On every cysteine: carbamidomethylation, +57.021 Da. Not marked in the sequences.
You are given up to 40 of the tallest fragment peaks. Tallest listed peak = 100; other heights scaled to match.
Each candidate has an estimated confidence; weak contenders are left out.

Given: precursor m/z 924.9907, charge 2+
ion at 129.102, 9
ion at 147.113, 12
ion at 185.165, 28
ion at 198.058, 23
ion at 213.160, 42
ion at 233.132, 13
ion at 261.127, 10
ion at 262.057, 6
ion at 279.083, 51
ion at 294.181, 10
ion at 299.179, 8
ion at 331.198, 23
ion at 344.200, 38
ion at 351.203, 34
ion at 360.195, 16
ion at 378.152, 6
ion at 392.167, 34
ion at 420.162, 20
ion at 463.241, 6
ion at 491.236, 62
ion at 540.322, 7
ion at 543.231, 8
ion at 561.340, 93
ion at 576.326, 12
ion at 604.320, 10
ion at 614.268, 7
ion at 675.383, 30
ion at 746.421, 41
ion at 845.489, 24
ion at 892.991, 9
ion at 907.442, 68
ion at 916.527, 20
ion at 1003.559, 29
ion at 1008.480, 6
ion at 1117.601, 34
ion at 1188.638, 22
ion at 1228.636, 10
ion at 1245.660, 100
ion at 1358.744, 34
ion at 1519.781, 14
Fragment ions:
- 147.113: y1 +K
- 294.181: y2 +F
- 351.203: y3 +G
- 561.340: y5 +PI
- 675.383: y6 +N
- 746.421: y7 +A
- 845.489: y8 +V
- 916.527: y9 +A
- 1003.559: y10 +S
- 1117.601: y11 +N
- 1188.638: y12 +A
- 1245.660: y13 +G
- 1358.744: y14 +I
- 213.160: b2 +VI
- 344.200: b3 +M
- 491.236: b4 +M(+15.99)
- 604.320: b5 +I
- 129.102: y1-H2O
- 1228.636: y13-NH3
- 540.322: b5-CH4SO
- 185.165: a2
- 463.241: a4
- 576.326: a5
- 892.991: precursor-CH4SO 2+
- 233.132: internal M(+15.99)I-CO
- 261.127: internal M(+15.99)I
- 279.083: internal MM(+15.99)
- 392.167: internal IMM(+15.99)
Proposed peptide: VIMM(+15.99)IGANSAVANPIGFK (prob. 60%); else VIM(+15.99)MIGANSAVANPIGFK (prob. 40%)
Protein: Formate dehydrogenase, catalytic subunit alpha FdhA (fdhA3, A0AA86AQU3) | Protein's organism: Sulfurospirillum multivorans

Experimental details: Organisms in this study: Sulfurospirillum multivorans and Sulfurospirillum cavolei NBRC 109482. The sample: material: cells; extract: crude extract, short SDS gel cleanup. The enzyme used for digestion was trypsin. Setup: Orbitrap Fusion, HCD.